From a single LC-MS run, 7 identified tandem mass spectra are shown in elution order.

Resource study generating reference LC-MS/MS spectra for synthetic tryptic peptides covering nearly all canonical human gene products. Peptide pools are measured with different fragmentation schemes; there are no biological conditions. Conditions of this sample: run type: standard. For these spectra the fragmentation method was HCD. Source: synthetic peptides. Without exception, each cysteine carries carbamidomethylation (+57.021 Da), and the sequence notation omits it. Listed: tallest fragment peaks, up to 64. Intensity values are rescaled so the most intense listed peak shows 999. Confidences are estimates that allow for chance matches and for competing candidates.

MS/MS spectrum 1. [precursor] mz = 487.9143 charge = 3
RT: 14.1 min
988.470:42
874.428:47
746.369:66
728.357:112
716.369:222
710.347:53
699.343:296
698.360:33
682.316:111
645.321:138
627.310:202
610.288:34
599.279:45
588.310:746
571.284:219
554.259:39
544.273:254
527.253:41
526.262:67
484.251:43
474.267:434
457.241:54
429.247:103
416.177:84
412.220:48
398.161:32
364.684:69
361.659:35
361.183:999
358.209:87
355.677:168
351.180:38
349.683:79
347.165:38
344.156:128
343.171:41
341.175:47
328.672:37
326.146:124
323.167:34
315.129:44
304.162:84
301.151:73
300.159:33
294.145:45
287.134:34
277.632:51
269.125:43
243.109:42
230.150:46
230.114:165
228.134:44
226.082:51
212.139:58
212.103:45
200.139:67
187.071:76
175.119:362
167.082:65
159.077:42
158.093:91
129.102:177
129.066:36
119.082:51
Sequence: KTQADTTQNLGER - 99%
Calculated mass: 1460.7219 Da | Bond coverage: 11 of 12
Labelled peaks:
988.470:42 b9
874.428:47 b8
746.369:66 b7
728.357:112 b7-H2O
716.369:222 y6
710.347:53 n/a
699.343:296 y6-NH3
698.360:33 y6-H2O
682.316:111 n/a
645.321:138 b6
627.310:202 b6-H2O
610.288:34 n/a
599.279:45 n/a
588.310:746 y5
571.284:219 y5-NH3
554.259:39 n/a
544.273:254 b5
527.253:41 n/a
526.262:67 b5-H2O
484.251:43 n/a
474.267:434 y4
457.241:54 y4-NH3
429.247:103 b4
416.177:84 internal TQAD
412.220:48 b4-NH3
398.161:32 n/a
364.684:69 b7-H2O++
361.659:35 n/a
361.183:999 y3
358.209:87 b3
355.677:168 n/a
351.180:38 n/a
349.683:79 y6-H2O++
347.165:38 n/a
344.156:128 y3-NH3
343.171:41 y3-H2O
341.175:47 n/a
328.672:37 n/a
326.146:124 n/a
323.167:34 b6++
315.129:44 internal QAD
304.162:84 y2
301.151:73 internal TQA
300.159:33 n/a
294.145:45 n/a
287.134:34 y2-NH3
277.632:51 n/a
269.125:43 n/a
243.109:42 internal QN
230.150:46 b2
230.114:165 internal TQ
228.134:44 internal NL
226.082:51 n/a
212.139:58 b2-H2O
212.103:45 internal TQ-H2O
200.139:67 internal NL-CO
187.071:76 internal AD
175.119:362 y1
167.082:65 n/a
159.077:42 internal AD-CO
158.093:91 y1-NH3
129.102:177 n/a
129.066:36 n/a
119.082:51 n/a

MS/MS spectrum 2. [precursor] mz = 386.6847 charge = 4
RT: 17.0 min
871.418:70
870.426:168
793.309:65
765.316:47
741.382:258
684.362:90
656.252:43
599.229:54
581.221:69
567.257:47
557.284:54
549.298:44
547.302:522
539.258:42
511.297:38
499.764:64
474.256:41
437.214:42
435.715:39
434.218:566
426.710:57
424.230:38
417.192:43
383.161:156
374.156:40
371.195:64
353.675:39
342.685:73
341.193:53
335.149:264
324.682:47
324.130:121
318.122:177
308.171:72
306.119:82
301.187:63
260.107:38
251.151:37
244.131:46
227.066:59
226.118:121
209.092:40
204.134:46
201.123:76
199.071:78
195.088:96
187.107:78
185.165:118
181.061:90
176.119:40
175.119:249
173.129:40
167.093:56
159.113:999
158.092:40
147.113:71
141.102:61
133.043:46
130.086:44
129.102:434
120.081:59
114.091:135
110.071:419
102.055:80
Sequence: SVEDDKEGHLVCR - 99%
Calculated mass: 1542.7097 Da | Bond coverage: 9 of 12
Labelled peaks:
871.418:70 n/a
870.426:168 y7
793.309:65 n/a
765.316:47 n/a
741.382:258 y6
684.362:90 y5
656.252:43 n/a
599.229:54 n/a
581.221:69 n/a
567.257:47 n/a
557.284:54 n/a
549.298:44 n/a
547.302:522 y4
539.258:42 n/a
511.297:38 n/a
499.764:64 y8++
474.256:41 n/a
437.214:42 internal EGHL
435.715:39 y7++
434.218:566 y3
426.710:57 y7-H2O++
424.230:38 n/a
417.192:43 y3-NH3
383.161:156 n/a
374.156:40 n/a
371.195:64 y6++
353.675:39 n/a
342.685:73 y5++
341.193:53 n/a
335.149:264 y2
324.682:47 n/a
324.130:121 internal EGH
318.122:177 y2-NH3
308.171:72 internal GHL
306.119:82 internal EGH-H2O
301.187:63 n/a
260.107:38 internal VC
251.151:37 internal HL
244.131:46 internal DK
227.066:59 n/a
226.118:121 n/a
209.092:40 n/a
204.134:46 n/a
201.123:76 n/a
199.071:78 n/a
195.088:96 internal GH
187.107:78 b2
185.165:118 n/a
181.061:90 n/a
176.119:40 n/a
175.119:249 y1
173.129:40 n/a
167.093:56 internal GH-CO
159.113:999 a2
158.092:40 y1-NH3
147.113:71 n/a
141.102:61 n/a
133.043:46 immonium C(cam)
130.086:44 n/a
129.102:434 n/a
120.081:59 n/a
114.091:135 n/a
110.071:419 immonium H
102.055:80 immonium E

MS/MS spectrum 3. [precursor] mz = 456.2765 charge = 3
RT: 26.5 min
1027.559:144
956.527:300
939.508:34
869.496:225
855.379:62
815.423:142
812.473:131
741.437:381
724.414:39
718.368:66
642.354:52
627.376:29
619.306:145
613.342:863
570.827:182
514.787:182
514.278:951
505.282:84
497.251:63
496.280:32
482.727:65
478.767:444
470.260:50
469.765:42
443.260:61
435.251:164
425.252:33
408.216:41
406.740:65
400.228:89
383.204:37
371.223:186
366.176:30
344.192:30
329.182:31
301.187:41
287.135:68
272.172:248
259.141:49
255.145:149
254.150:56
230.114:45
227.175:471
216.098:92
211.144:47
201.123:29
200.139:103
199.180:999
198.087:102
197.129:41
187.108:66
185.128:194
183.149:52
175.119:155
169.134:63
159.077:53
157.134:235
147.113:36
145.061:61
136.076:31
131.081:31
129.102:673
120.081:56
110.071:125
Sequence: LLLASGAKVNQPR - 99%
Calculated mass: 1365.8092 Da | Bond coverage: 12 of 12
Labelled peaks:
1027.559:144 y10
956.527:300 y9
939.508:34 y9-NH3
869.496:225 y8
855.379:62 n/a
815.423:142 n/a
812.473:131 y7
741.437:381 y6
724.414:39 y6-NH3
718.368:66 n/a
642.354:52 n/a
627.376:29 y12++
619.306:145 n/a
613.342:863 y5
570.827:182 y11++
514.787:182 n/a
514.278:951 y4
505.282:84 y10-H2O++
497.251:63 y4-NH3
496.280:32 n/a
482.727:65 n/a
478.767:444 y9++
470.260:50 n/a
469.765:42 y9-H2O++
443.260:61 n/a
435.251:164 y8++
425.252:33 n/a
408.216:41 n/a
406.740:65 y7++
400.228:89 y3
383.204:37 y3-NH3
371.223:186 y6++
366.176:30 n/a
344.192:30 internal SGAK
329.182:31 internal LASG
301.187:41 n/a
287.135:68 internal ASGA
272.172:248 y2
259.141:49 n/a
255.145:149 y2-NH3
254.150:56 n/a
230.114:45 n/a
227.175:471 b2
216.098:92 internal ASG
211.144:47 n/a
201.123:29 n/a
200.139:103 internal AK
199.180:999 a2
198.087:102 internal ASG-H2O
197.129:41 n/a
187.108:66 n/a
185.128:194 internal LA
183.149:52 n/a
175.119:155 y1
169.134:63 n/a
159.077:53 internal AS
157.134:235 internal LA-CO
147.113:36 n/a
145.061:61 internal SG
136.076:31 n/a
131.081:31 internal AS-CO
129.102:673 n/a
120.081:56 n/a
110.071:125 n/a

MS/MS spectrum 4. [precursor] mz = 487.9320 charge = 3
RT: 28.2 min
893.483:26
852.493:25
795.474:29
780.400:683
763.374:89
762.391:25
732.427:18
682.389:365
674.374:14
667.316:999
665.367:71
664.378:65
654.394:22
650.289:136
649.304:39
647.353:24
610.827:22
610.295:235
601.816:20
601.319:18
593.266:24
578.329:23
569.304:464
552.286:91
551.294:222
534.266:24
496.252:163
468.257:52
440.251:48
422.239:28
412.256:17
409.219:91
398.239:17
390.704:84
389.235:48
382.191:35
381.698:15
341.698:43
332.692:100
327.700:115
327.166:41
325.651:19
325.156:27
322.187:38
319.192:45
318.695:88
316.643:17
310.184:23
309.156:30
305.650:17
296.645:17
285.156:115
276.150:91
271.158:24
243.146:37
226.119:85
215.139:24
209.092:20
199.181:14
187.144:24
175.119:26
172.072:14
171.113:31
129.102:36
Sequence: NKPQTILGNSSFR - 99%
Calculated mass: 1460.7736 Da | Bond coverage: 11 of 12
Labelled peaks:
893.483:26 y8
852.493:25 b8
795.474:29 b7
780.400:683 y7
763.374:89 y7-NH3
762.391:25 y7-H2O
732.427:18 n/a
682.389:365 b6
674.374:14 y12++
667.316:999 y6
665.367:71 b6-NH3
664.378:65 b6-H2O
654.394:22 a6
650.289:136 y6-NH3
649.304:39 y6-H2O
647.353:24 n/a
610.827:22 n/a
610.295:235 y5
601.816:20 y11-NH3++
601.319:18 y11-H2O++
593.266:24 y5-NH3
578.329:23 n/a
569.304:464 b5
552.286:91 n/a
551.294:222 b5-H2O
534.266:24 n/a
496.252:163 y4
468.257:52 b4
440.251:48 internal PQTI
422.239:28 n/a
412.256:17 n/a
409.219:91 y3
398.239:17 b7++
390.704:84 y7++
389.235:48 b7-H2O++
382.191:35 y7-NH3++
381.698:15 y7-H2O++
341.698:43 b6++
332.692:100 b6-H2O++
327.700:115 n/a
327.166:41 internal PQT
325.651:19 y6-NH3++
325.156:27 y6-H2O++
322.187:38 y2
319.192:45 n/a
318.695:88 n/a
316.643:17 n/a
310.184:23 n/a
309.156:30 internal PQT-H2O
305.650:17 y5++
296.645:17 y5-H2O++
285.156:115 b5++
276.150:91 b5-H2O++
271.158:24 n/a
243.146:37 b2
226.119:85 b2-NH3
215.139:24 internal TI
209.092:20 n/a
199.181:14 n/a
187.144:24 internal TI-CO
175.119:26 y1
172.072:14 internal GN
171.113:31 internal LG
129.102:36 n/a

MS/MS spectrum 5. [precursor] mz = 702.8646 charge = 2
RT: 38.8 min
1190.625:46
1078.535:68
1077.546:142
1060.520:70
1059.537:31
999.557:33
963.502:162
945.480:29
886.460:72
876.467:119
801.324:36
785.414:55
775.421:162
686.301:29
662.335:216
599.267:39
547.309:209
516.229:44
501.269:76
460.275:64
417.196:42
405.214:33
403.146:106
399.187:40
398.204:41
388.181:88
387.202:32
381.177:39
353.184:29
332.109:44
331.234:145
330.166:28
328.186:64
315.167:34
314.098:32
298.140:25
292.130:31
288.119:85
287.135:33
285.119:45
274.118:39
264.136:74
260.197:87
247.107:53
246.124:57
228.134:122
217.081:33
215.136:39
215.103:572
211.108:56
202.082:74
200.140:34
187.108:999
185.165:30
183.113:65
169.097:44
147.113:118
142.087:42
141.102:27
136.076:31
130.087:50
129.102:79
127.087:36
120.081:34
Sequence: DVLNSTLDSEALK - 99%
Calculated mass: 1403.7144 Da | Bond coverage: 11 of 12
Labelled peaks:
1190.625:46 y11
1078.535:68 n/a
1077.546:142 y10
1060.520:70 y10-NH3
1059.537:31 y10-H2O
999.557:33 n/a
963.502:162 y9
945.480:29 y9-H2O
886.460:72 n/a
876.467:119 y8
801.324:36 n/a
785.414:55 n/a
775.421:162 y7
686.301:29 n/a
662.335:216 y6
599.267:39 n/a
547.309:209 y5
516.229:44 n/a
501.269:76 n/a
460.275:64 y4
417.196:42 internal STLD
405.214:33 n/a
403.146:106 internal DSEA
399.187:40 n/a
398.204:41 n/a
388.181:88 n/a
387.202:32 n/a
381.177:39 n/a
353.184:29 n/a
332.109:44 internal DSE
331.234:145 y3
330.166:28 internal TLD
328.186:64 b3
315.167:34 internal LNS
314.098:32 internal DSE-H2O
298.140:25 n/a
292.130:31 n/a
288.119:85 internal SEA
287.135:33 n/a
285.119:45 n/a
274.118:39 n/a
264.136:74 n/a
260.197:87 y2
247.107:53 n/a
246.124:57 n/a
228.134:122 internal LN
217.081:33 internal SE
215.136:39 n/a
215.103:572 b2
211.108:56 n/a
202.082:74 internal NS
200.140:34 internal LN-CO
187.108:999 a2
185.165:30 n/a
183.113:65 n/a
169.097:44 n/a
147.113:118 y1
142.087:42 n/a
141.102:27 n/a
136.076:31 n/a
130.087:50 y1-NH3
129.102:79 y1-H2O
127.087:36 n/a
120.081:34 n/a

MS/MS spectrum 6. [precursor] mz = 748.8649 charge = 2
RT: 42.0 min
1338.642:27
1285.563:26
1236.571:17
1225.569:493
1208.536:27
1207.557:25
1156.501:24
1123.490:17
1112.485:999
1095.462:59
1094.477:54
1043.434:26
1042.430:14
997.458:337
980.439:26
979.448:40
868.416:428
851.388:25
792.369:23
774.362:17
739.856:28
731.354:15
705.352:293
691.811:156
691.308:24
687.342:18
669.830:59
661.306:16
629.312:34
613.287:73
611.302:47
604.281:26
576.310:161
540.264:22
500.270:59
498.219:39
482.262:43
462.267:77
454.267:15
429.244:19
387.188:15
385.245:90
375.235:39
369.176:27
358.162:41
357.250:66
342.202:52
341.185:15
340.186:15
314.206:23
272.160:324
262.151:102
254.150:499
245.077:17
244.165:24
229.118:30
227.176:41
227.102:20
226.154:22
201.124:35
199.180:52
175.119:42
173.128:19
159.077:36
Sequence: ASILDEYENSLSR - 99%
Calculated mass: 1495.7155 Da | Bond coverage: 11 of 12
Labelled peaks:
1338.642:27 y11
1285.563:26 n/a
1236.571:17 n/a
1225.569:493 y10
1208.536:27 y10-NH3
1207.557:25 y10-H2O
1156.501:24 n/a
1123.490:17 n/a
1112.485:999 y9
1095.462:59 y9-NH3
1094.477:54 y9-H2O
1043.434:26 n/a
1042.430:14 n/a
997.458:337 y8
980.439:26 y8-NH3
979.448:40 y8-H2O
868.416:428 y7
851.388:25 y7-NH3
792.369:23 n/a
774.362:17 b7-H2O
739.856:28 p-H2O++
731.354:15 n/a
705.352:293 y6
691.811:156 n/a
691.308:24 n/a
687.342:18 y6-H2O
669.830:59 y11++
661.306:16 n/a
629.312:34 b6
613.287:73 y10++
611.302:47 b6-H2O
604.281:26 y10-H2O++
576.310:161 y5
540.264:22 n/a
500.270:59 b5
498.219:39 n/a
482.262:43 b5-H2O
462.267:77 y4
454.267:15 n/a
429.244:19 n/a
387.188:15 n/a
385.245:90 b4
375.235:39 y3
369.176:27 n/a
358.162:41 internal LDE
357.250:66 a4
342.202:52 internal ILD
341.185:15 n/a
340.186:15 n/a
314.206:23 internal SIL
272.160:324 b3
262.151:102 y2
254.150:499 b3-H2O
245.077:17 internal DE
244.165:24 a3
229.118:30 internal LD
227.176:41 internal IL
227.102:20 n/a
226.154:22 n/a
201.124:35 internal SI
199.180:52 internal IL-CO
175.119:42 y1
173.128:19 internal SI-CO
159.077:36 b2

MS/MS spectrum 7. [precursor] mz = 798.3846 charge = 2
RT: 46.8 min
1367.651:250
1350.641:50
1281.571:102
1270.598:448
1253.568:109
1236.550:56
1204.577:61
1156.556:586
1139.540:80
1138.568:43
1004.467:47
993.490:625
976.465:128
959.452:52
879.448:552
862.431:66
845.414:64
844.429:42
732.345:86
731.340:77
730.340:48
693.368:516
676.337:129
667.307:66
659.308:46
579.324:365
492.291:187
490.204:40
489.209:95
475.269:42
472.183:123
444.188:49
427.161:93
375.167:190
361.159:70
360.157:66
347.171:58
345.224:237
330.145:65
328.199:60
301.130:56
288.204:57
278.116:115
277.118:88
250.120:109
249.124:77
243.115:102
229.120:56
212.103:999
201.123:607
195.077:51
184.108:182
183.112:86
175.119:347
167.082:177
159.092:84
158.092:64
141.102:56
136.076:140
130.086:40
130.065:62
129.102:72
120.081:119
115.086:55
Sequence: DLPNYNWNSFGLR - 99%
Calculated mass: 1594.7528 Da | Bond coverage: 11 of 12
Labelled peaks:
1367.651:250 y11
1350.641:50 n/a
1281.571:102 n/a
1270.598:448 y10
1253.568:109 y10-NH3
1236.550:56 n/a
1204.577:61 n/a
1156.556:586 y9
1139.540:80 n/a
1138.568:43 n/a
1004.467:47 n/a
993.490:625 y8
976.465:128 y8-NH3
959.452:52 n/a
879.448:552 y7
862.431:66 n/a
845.414:64 n/a
844.429:42 n/a
732.345:86 n/a
731.340:77 n/a
730.340:48 n/a
693.368:516 y6
676.337:129 y6-NH3
667.307:66 n/a
659.308:46 n/a
579.324:365 y5
492.291:187 y4
490.204:40 n/a
489.209:95 internal PNYN
475.269:42 y4-NH3
472.183:123 n/a
444.188:49 n/a
427.161:93 n/a
375.167:190 internal PNY
361.159:70 n/a
360.157:66 n/a
347.171:58 n/a
345.224:237 y3
330.145:65 n/a
328.199:60 y3-NH3
301.130:56 internal NW
288.204:57 y2
278.116:115 internal NY
277.118:88 n/a
250.120:109 internal NY-CO
249.124:77 n/a
243.115:102 n/a
229.120:56 b2
212.103:999 internal PN
201.123:607 a2
195.077:51 n/a
184.108:182 internal PN-CO
183.112:86 n/a
175.119:347 y1
167.082:177 n/a
159.092:84 immonium W
158.092:64 y1-NH3
141.102:56 n/a
136.076:140 immonium Y
130.086:40 n/a
130.065:62 n/a
129.102:72 n/a
120.081:119 immonium F
115.086:55 n/a